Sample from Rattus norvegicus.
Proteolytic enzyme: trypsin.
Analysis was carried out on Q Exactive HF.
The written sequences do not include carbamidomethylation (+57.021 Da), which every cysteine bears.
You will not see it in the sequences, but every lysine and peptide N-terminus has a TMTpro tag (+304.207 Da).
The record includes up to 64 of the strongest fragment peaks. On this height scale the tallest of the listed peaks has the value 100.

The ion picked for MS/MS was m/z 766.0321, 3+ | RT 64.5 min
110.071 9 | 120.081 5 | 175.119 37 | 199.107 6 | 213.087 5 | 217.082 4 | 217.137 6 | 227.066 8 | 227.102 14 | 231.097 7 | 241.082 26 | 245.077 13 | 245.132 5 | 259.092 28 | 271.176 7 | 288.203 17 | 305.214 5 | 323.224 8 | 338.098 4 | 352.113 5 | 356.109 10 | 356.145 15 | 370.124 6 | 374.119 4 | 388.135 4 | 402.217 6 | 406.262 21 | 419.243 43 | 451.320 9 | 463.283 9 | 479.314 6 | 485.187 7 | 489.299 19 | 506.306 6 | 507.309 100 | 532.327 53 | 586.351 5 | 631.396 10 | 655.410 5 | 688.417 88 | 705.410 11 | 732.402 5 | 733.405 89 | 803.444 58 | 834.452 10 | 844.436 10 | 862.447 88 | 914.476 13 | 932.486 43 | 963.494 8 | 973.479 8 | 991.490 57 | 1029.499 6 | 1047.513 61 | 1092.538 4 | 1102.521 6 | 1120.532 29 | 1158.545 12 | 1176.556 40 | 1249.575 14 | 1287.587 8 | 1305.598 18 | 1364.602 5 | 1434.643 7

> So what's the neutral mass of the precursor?
Neutral mass: 2295.074 Da; formula: (m/z − 1.00728) × 3.

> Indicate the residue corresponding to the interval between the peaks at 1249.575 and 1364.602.
For a gap of 115.027, the match is aspartate (D), with residue mass 115.027.

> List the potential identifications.
1. TTPEEEEEDEDGVIMIR: near certain

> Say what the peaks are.
175.119: y1, 199.107: internal-TP, 217.082: internal-ED-CO, 217.137: internal-IM-CO, 227.066: internal-ED-H2O, 227.102: internal-PE, 231.097: internal-EE-CO, 241.082: internal-EE-H2O, 245.077: internal-ED, 245.132: internal-IM, 259.092: internal-EE, 271.176: y2-NH3, 288.203: y2, 305.214: tag ion, 356.109: internal-EED-H2O, 356.145: internal-PEE, 370.124: internal-EEE-H2O, 374.119: internal-EED, 388.135: internal-EEE, 402.217: y3-NH3, 406.262: b1, 419.243: y3, 479.314: a2, 485.187: internal-PEEE, 489.299: b2-H2O, 507.309: b2, 532.327: y4, 586.351: b3-H2O, 631.396: y5, 688.417: y6, 705.410: a4, 733.405: b4, 803.444: y7, 834.452: a5, 844.436: b5-H2O, 862.447: b5, 914.476: y8-H2O, 932.486: y8, 963.494: a6, 973.479: b6-H2O, 991.490: b6, 1029.499: y9-H2O, 1047.513: y9, 1092.538: a7, 1102.521: b7-H2O, 1120.532: b7, 1158.545: y10-H2O, 1176.556: y10, 1249.575: b8, 1287.587: y11-H2O, 1305.598: y11, 1364.602: b9, 1434.643: y12